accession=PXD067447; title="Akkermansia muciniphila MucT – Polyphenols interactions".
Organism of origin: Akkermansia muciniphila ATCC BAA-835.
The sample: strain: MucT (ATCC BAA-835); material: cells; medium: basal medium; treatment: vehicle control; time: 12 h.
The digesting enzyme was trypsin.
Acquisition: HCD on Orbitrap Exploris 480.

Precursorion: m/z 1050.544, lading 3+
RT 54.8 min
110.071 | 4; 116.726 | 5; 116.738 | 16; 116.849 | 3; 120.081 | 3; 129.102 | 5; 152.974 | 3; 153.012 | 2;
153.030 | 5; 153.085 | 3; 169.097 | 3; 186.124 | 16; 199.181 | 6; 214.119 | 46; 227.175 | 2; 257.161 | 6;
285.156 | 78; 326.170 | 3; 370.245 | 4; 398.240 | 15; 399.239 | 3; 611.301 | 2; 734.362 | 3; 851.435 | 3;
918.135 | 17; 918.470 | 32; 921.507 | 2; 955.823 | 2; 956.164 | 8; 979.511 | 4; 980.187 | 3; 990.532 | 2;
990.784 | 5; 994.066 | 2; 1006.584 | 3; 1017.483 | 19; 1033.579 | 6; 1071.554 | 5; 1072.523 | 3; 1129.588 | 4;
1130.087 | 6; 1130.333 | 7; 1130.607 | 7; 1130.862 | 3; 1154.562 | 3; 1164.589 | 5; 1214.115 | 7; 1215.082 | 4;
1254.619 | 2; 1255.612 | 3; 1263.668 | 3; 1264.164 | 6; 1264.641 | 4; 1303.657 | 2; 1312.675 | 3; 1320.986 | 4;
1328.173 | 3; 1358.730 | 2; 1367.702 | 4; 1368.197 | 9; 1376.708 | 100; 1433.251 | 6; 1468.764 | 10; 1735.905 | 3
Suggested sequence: NVAIPEVVADYIGRLVNATHPGESEASGGVK
Match confidence: good
Also possible: n/a
Calculated monoisotopic mass: 3148.6153 Da; Intensity explained: 66%; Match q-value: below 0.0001; Organism: Akkermansia muciniphila; Precursor neutral mass: 3148.610 Da; Residues whose order the peaks leave open: N1-V2, A9-D10, Y11-A18, P21-E23, S24-K31
Fragment annotation:
| m/z | ion |
|---|---|
| 110.071 | H immonium |
| 129.102 | y1-H2O |
| 186.124 | a2 |
| 214.119 | b2 |
| 257.161 | a3 |
| 285.156 | b3 |
| 326.170 | internal PEV |
| 370.245 | a4 |
| 398.240 | b4 |
| 611.301 | internal PEVVAD |
| 734.362 | y8 |
| 979.511 | y29+++ |
| 990.532 | b10-H2O |
| 1017.483 | y11 |
| 1071.554 | y21++ |
| 1154.562 | y12 |
| 1164.589 | y23++ |
| 1214.115 | y24++ |
| 1255.612 | y13 |
| 1263.668 | y25++ |
| 1264.164 | y25++ isotope |
| 1328.173 | y26++ |
| 1367.702 | y27-H2O++ |
| 1368.197 | y27-NH3++ |
| 1376.708 | y27++ |
| 1433.251 | y28++ |
| 1468.764 | y29++ |